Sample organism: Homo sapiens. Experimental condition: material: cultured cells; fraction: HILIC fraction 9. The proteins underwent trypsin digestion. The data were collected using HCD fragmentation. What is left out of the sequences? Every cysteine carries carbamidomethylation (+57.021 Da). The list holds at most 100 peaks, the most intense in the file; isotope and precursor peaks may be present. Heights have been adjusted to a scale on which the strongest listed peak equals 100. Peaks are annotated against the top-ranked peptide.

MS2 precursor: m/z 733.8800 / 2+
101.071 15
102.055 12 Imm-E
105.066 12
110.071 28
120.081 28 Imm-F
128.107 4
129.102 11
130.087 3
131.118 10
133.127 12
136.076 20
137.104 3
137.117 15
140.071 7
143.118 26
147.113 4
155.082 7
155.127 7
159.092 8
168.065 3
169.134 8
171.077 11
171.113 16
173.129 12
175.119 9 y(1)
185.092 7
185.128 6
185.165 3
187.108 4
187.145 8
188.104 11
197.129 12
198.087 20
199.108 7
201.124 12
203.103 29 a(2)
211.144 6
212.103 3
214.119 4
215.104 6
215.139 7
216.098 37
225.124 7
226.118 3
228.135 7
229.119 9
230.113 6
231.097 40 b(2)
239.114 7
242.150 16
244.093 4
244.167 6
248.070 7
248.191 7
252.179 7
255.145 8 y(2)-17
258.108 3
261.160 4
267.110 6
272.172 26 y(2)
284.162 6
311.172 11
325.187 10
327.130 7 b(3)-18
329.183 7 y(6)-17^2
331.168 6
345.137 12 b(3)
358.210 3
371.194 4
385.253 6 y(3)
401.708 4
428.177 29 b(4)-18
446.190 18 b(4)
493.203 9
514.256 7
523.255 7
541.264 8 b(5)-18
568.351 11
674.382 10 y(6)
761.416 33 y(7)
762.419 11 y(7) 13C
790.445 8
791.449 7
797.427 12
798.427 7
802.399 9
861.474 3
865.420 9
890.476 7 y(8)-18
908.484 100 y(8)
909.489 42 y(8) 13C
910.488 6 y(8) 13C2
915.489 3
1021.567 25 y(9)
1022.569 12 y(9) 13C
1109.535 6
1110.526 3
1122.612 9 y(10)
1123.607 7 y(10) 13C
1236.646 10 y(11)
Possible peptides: {"TENTIFSSTTLPR": "almost certain, 99%"}
Mods: none
Molecular formula: C63H103N17O23
Matched intensity: 44%
Cleavages seen: 9 of 12
Species: Homo sapiens